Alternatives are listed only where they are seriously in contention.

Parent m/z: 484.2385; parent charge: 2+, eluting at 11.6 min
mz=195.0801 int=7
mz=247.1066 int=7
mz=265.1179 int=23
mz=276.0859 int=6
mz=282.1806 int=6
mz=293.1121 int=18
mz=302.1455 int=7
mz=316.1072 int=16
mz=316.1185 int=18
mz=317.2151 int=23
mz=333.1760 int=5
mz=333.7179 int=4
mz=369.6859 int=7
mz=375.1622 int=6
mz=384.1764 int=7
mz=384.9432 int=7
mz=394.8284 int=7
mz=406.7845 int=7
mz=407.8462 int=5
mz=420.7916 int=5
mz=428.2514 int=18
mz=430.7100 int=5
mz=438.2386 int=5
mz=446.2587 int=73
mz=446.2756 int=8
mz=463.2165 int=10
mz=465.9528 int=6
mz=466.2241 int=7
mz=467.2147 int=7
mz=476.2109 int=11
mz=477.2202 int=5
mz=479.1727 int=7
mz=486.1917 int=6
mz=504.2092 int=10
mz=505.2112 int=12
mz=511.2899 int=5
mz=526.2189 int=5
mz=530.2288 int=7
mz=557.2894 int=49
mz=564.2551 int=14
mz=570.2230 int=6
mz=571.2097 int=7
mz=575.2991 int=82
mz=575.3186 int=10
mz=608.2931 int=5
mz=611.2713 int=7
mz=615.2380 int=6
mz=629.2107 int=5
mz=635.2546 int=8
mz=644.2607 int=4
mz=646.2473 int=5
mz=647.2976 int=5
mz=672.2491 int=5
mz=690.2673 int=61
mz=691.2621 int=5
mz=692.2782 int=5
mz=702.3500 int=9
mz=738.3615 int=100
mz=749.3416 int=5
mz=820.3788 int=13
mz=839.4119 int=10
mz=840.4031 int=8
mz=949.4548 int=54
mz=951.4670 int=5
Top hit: QTYEEGLK - very strong
Calculated mass: 966.4658 Da
Backbone bonds with an ion: 5 of 7
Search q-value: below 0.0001
Residues whose order the peaks leave open: G6-K8
Peaks accounted for: {"317.2151": "y3 +GLK", "446.2587": "y4 +E", "575.2991": "y5 +E", "738.3615": "y6 +Y", "369.6859": "y6++", "839.4119": "y7 +T", "428.2514": "y4-H2O", "557.2894": "y5-H2O", "375.1622": "b3-H2O", "504.2092": "b4-H2O", "690.2673": "b6-H2O", "691.2621": "b6-NH3", "247.1066": "TY-H2O internal", "265.1179": "TY internal", "293.1121": "YE internal", "479.1727": "YEEG internal"}

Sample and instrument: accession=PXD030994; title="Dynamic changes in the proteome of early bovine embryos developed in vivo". Organism: Bos taurus. The study follows proteome changes across preimplantation development of bovine embryos produced in vivo in superovulated, inseminated donor cows. Pools of embryos at successive stages (8-12 cell, morula, compact morula, blastocyst in these runs) were compared by label-free spectral counting, with pairwise comparisons between consecutive stages. Digestion enzyme: trypsin. The peptides were measured on timsTOF Pro.